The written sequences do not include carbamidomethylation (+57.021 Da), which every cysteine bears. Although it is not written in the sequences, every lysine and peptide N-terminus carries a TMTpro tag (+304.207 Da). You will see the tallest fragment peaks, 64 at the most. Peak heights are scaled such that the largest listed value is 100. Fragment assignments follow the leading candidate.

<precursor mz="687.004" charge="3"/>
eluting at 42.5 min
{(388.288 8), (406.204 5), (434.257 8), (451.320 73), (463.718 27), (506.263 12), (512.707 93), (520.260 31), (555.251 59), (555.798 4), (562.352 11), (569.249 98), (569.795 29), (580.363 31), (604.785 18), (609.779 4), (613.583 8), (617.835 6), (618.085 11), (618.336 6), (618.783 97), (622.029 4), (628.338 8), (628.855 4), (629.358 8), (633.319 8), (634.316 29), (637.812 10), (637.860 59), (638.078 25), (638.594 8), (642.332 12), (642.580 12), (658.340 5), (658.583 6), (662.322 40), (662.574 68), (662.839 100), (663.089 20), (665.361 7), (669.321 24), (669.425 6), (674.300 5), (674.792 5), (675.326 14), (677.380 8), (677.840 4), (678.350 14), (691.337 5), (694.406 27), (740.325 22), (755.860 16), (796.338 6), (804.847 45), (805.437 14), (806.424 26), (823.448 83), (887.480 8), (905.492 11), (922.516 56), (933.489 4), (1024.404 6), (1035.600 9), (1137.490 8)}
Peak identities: y1 = 451.320 | y2 = 580.363 | y3 = 694.406 | y4 = 823.448 | y5 = 922.516 | y6 = 1035.600 | b1 = 434.257 | b3 = 628.338 | b6 = 1024.404 | b6^2 = 512.707 | b7 = 1137.490 | b7^2 = 569.249 | b8^2 = 618.783 | b10^2 = 740.325 | b11^2 = 804.847 | y2-18 = 562.352 | y3-17 = 677.380 | y4-18 = 805.437 | y4-17 = 806.424 | y5-17 = 905.492 | b5-98^2 = 406.204 | b6-98^2 = 463.718 | b7-98^2 = 520.260 | b8-98^2 = 569.795 | b8-18^2 = 609.779 | b9-98^2 = 634.316 | b9-18^2 = 674.300 | b9-17^2 = 674.792 | b10-98^2 = 691.337 | b11-98^2 = 755.860 | b11-17^2 = 796.338
Proposed peptide: EGHS[Phospho]NDIVENEK - 99%
Modifications: phosphorylation on S4
Chemical formula: C71[13C]14H138N19[15N]4O33P
Theoretical neutral mass: 2057.9916 Da
Explained intensity: 60%
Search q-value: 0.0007
Protein: Uncharacterized protein (PF3D7_1435600, Q8ILA8)
Protein positions: 19-30
Species: Plasmodium falciparum
Order taken from the database: G2-H3, S4-D6

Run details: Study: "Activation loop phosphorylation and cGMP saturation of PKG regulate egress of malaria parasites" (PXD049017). The sample was obtained from Plasmodium falciparum 3D7. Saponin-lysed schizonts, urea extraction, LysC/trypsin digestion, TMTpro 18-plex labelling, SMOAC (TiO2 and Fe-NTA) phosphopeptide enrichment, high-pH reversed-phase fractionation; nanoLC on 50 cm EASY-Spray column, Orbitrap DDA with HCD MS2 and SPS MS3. Enzymatic digestion was performed using trypsin. The mass spectrometer used was Orbitrap Eclipse, with CID as the fragmentation method.